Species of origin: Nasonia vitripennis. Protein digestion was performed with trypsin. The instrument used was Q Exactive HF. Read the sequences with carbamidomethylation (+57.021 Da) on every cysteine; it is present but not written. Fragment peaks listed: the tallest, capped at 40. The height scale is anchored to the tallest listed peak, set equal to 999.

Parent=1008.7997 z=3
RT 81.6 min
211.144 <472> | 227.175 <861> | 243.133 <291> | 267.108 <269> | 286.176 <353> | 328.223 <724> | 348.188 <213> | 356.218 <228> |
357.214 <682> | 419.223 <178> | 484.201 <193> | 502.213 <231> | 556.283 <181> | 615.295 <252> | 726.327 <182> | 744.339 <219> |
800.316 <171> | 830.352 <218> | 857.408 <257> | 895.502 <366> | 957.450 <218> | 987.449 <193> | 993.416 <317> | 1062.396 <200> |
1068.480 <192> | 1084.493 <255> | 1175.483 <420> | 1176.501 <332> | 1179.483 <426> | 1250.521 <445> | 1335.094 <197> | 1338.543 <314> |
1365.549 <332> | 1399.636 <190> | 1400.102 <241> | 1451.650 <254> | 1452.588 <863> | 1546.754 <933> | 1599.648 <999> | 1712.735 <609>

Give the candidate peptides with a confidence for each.
ILESGDLEIENVIFSDAGEYNCHASNK (98%)

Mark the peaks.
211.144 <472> unknown | 227.175 <861> b2 | 243.133 <291> internal LE | 267.108 <269> unknown | 286.176 <353> unknown | 328.223 <724> a3 | 348.188 <213> y3 | 356.218 <228> b3 |
357.214 <682> unknown | 419.223 <178> y4 | 484.201 <193> unknown | 502.213 <231> unknown | 556.283 <181> y5 | 615.295 <252> b6 | 726.327 <182> unknown | 744.339 <219> unknown |
800.316 <171> y14++ | 830.352 <218> y7 | 857.408 <257> unknown | 895.502 <366> unknown | 957.450 <218> unknown | 987.449 <193> unknown | 993.416 <317> y8 | 1062.396 <200> unknown |
1068.480 <192> unknown | 1084.493 <255> y19++ | 1175.483 <420> unknown | 1176.501 <332> unknown | 1179.483 <426> y10 | 1250.521 <445> y11 | 1335.094 <197> y24++ | 1338.543 <314> unknown |
1365.549 <332> y12 | 1399.636 <190> unknown | 1400.102 <241> unknown | 1451.650 <254> unknown | 1452.588 <863> y13 | 1546.754 <933> unknown | 1599.648 <999> y14 | 1712.735 <609> y15

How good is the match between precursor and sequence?
The calculated m/z is 1008.8012, so the error is -1.5 ppm.